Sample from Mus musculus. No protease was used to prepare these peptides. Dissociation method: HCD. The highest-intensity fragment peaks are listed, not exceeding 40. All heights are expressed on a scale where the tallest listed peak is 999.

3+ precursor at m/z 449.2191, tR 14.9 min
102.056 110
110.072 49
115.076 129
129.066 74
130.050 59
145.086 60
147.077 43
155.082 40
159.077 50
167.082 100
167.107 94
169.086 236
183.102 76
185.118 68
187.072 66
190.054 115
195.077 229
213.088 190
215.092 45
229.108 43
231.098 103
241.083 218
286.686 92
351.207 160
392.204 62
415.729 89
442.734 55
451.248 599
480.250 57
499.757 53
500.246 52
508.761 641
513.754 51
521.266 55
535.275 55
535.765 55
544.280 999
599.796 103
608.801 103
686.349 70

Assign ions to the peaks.
147.077 is y1 | 286.686 is y4(2+) | 351.207 is y5(2+) | 415.729 is y6(2+) | 451.248 is y7(2+) | 508.761 is y8(2+) | 544.280 is y9(2+) | 608.801 is y10(2+) | 129.066 is y1-18 | 130.050 is y1-17 | 442.734 is y7-17(2+) | 499.757 is y8-18(2+) | 500.246 is y8-17(2+) | 535.275 is y9-18(2+) | 535.765 is y9-17(2+) | 599.796 is y10-18(2+) | 241.083 is b2-18 | 102.056 is a1 | 231.098 is a2 | 159.077 is internal-AD-28 | 187.072 is internal-AD

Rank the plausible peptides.
EEADAEERRLQ (very high, 99%)

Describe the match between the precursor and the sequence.
That is an error of +6.3 ppm, since the calculated m/z is 449.2163.

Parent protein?
Neurosecretory protein VGF (Vgf, Q0VGU4), residues 590 to 600.

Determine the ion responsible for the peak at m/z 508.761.
m/z 508.761 is assigned as y8(2+), that is, the last 8 residues (DAEERRLQ), charge 2+.